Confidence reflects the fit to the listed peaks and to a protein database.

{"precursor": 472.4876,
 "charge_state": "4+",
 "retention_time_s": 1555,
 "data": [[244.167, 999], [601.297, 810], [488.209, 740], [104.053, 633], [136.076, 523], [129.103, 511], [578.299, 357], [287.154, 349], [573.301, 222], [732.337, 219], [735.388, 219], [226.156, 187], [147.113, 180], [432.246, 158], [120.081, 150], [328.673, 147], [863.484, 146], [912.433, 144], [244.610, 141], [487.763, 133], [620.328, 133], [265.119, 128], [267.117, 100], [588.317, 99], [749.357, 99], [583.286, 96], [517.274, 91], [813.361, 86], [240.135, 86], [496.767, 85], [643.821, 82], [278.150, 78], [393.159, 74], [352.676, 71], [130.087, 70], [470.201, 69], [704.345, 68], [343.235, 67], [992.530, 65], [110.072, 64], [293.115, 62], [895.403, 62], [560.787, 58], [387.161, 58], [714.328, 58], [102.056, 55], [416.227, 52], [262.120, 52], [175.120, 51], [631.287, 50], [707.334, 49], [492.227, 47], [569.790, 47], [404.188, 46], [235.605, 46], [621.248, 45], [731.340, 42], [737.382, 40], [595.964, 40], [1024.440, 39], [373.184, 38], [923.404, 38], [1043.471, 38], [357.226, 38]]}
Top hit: TDRDIMYEKFNMVPK (0.99)
Modifications: none; Elemental formula: C83H131N21O25S2; Precursor error: +7.8 ppm; Organism: Nitratidesulfovibrio vulgaris; Observed mass: 1885.921 Da; Order not fixed by the main ion series: D2-R3
Ion assignments: Imm-E (102.056); Imm-M (104.053); Imm-F (120.081); y1-H2O (129.103); y1-NH3 (130.087); Imm-Y (136.076); y1 (147.113); y2-H2O (226.156); b4-H2O^2 (235.605); y2 (244.167); b4^2 (244.610); internal FN (262.120); internal YE-CO (265.119); internal YE (293.115); y3 (343.235); b3 (373.184); internal DRD (387.161); internal FNM (393.159); y7^2 (432.246); b4-H2O (470.201); y8-H2O^2 (487.763); b4 (488.209); internal FNMV (492.227); y8^2 (496.767); y9-NH3^2 (569.790); a5 (573.301); y9^2 (578.299); b5-H2O (583.286); y5 (588.317); y14^3 (595.964); b5 (601.297); y10^2 (643.821); a6 (704.345); b11^2 (707.334); b6-H2O (714.328); b6 (732.337); y6 (735.388); y12-NH3^2 (749.357); y7 (863.484); b7 (895.403); y8 (992.530); b8 (1024.440)

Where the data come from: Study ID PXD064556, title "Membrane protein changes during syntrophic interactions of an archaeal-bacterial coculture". Species listed for the study: Nitratidesulfovibrio vulgaris str. Hildenborough and Methanococcus maripaludis S2. Conditions of this sample: material: whole cells; medium: CCMA medium, anaerobic, 37 °C; time: stationary phase. Digestion of the proteins employed trypsin. MS instrument: Orbitrap Exploris 480 | fragmentation: HCD.